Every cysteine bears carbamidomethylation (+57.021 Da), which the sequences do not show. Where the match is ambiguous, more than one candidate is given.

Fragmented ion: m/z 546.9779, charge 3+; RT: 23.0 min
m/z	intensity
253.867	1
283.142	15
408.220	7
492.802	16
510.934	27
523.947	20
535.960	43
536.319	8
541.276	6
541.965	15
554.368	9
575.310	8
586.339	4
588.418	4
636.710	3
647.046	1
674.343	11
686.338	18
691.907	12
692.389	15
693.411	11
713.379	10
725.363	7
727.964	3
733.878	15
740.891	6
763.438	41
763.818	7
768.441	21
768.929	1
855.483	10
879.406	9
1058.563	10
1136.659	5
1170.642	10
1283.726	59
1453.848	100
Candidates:
1) NAAVLLSEKGQPIGNK [85%]
Mods: none | Elemental formula: C71H123N21O23 | Precursor error: +1.1 ppm | Matched intensity: 34% | Bonds covered: 4 of 15 | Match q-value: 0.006 | Protein: 50S ribosomal protein L14 (CHLRE_12g550650v5, A8IYH4) | Residues: 80-95 | Order not shown by the fragments: N1-A2, L6-K16
Assigned peaks: 283.142 internal GQP; 691.907 y13 2+; 1170.642 y11; 1283.726 y12; 1453.848 y14

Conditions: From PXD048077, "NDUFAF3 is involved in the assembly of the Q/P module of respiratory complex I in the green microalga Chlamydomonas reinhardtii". Source organism: Chlamydomonas reinhardtii. Sample conditions: material: purified mitochondria; extract: immunoprecipitation eluate. Proteolytic enzyme: trypsin. Tandem mass spectra were obtained on Q Exactive.